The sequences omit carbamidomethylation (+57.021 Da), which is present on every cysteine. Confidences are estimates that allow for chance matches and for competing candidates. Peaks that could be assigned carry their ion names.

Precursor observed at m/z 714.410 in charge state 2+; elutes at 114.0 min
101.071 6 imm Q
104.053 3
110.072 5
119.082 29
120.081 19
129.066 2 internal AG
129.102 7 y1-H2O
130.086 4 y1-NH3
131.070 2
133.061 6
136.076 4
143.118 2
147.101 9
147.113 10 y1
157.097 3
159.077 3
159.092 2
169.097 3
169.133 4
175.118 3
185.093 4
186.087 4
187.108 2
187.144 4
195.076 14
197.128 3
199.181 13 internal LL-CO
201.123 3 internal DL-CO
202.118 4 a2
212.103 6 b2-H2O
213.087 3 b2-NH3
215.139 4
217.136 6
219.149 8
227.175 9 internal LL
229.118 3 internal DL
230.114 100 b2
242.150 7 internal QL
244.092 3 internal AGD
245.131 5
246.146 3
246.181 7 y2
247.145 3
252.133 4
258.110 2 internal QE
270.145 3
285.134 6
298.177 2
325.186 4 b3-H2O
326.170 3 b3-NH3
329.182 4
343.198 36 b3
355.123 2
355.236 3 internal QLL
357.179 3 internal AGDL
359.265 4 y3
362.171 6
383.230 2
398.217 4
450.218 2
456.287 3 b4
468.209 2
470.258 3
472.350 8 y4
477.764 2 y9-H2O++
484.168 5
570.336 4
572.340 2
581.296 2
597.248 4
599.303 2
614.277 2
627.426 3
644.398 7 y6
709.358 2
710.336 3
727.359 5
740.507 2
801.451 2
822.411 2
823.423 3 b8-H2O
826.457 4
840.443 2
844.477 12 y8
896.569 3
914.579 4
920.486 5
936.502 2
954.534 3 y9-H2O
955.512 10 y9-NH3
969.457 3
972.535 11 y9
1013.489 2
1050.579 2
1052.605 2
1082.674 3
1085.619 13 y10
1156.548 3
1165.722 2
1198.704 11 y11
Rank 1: TQLLQEAGDLLVK (firm)
Chemical formula: C63H110N16O21
Calculated monoisotopic mass: 1426.8031 Da
Intensity explained: 54%
Bonds covered: 9 of 12
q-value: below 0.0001

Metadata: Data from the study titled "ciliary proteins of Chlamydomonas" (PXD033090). The sample was sourced from Chlamydomonas reinhardtii. Experimental condition: strain: 21gr (CC-1690, mt+); genotype: wild type; material: cilia. The protease here was trypsin. Spectra from Q Exactive HF, fragmentation method HCD.